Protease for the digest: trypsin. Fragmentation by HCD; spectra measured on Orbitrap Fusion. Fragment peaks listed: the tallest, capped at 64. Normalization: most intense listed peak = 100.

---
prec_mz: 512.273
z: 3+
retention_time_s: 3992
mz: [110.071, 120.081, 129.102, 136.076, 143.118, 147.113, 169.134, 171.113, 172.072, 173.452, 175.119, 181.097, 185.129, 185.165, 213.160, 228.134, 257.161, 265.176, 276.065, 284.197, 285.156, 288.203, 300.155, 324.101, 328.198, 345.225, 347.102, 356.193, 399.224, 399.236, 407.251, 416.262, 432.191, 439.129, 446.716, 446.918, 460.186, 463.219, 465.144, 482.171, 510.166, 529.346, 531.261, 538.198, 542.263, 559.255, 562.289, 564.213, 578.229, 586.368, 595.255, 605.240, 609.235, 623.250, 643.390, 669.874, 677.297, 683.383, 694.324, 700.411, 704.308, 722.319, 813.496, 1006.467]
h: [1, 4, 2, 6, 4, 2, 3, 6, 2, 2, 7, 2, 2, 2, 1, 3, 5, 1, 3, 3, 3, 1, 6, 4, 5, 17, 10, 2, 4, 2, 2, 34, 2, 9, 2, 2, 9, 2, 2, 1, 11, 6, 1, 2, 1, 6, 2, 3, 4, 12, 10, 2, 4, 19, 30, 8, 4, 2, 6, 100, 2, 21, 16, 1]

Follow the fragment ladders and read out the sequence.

The precursor ion at m/z 512.273 carries charge 3+, so its neutral mass is 1533.797 Da.

Start at 19.018 (water plus a proton) and follow the y series from the C-terminus:
y1 175.119: +156.101 = R
y2 288.203: +113.084 = L/I
y3 345.225: +57.022 = G
y4 416.262: +71.037 = A
y5 529.346: +113.084 = L/I
y6 586.368: +57.022 = G
y7 643.390: +57.022 = G
y8 700.411: +57.021 = G
y9 813.496: +113.085 = L/I
Beyond the last y ion, up to the whole peptide (MH+): 721.31 = a gap, left open

Start at 1.007 (a proton) and follow the b series from the N-terminus:
b2 324.101: +323.094 = tentatively C(+57.02) + Y, order unknown
b3 439.129: +115.028 = D
b4 510.166: +71.037 = A
b5 623.250: +113.084 = L/I
b6 722.319: +99.069 = V
b? 1006.467: +284.148 = tentatively Q + R, order unknown

Reading, N- to C-terminus: [323.094]DALVLGGGLAGLR (unresolved stretches are given as masses). L is written for L/I.

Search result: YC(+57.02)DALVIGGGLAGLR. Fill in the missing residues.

The gap of 323.094 is YC(+57.02), calculated 323.094.
Its calculated mass is 1533.797 Da, and the precursor gives 1533.797.

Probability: 99%
Annotation:
* 136.076 = immonium Y
* 143.118 = int IG-CO
* 171.113 = int IG
* 172.072 = int GGG
* 175.119 = y1
* 185.129 = int AL
* 185.165 = int LV-CO
* 213.160 = int LV
* 228.134 = int IGG
* 265.176 = y5^2
* 276.065 = int C(+57.02)D
* 284.197 = int ALV
* 285.156 = int IGGG
* 288.203 = y2
* 300.155 = int DAL
* 324.101 = b2
* 328.198 = y3-NH3
* 345.225 = y3
* 347.102 = int C(+57.02)DA
* 399.224 = int DALV
* 399.236 = y4-NH3
* 407.251 = y9^2
* 416.262 = y4
* 439.129 = b3
* 460.186 = int C(+57.02)DAL
* 482.171 = a4
* 510.166 = b4
* 529.346 = y5
* 586.368 = y6
* 595.255 = a5
* 605.240 = b5-H2O
* 623.250 = b5
* 643.390 = y7
* 683.383 = y8-NH3
* 694.324 = a6
* 700.411 = y8
* 704.308 = b6-H2O
* 722.319 = b6
* 813.496 = y9
* 1006.467 = b10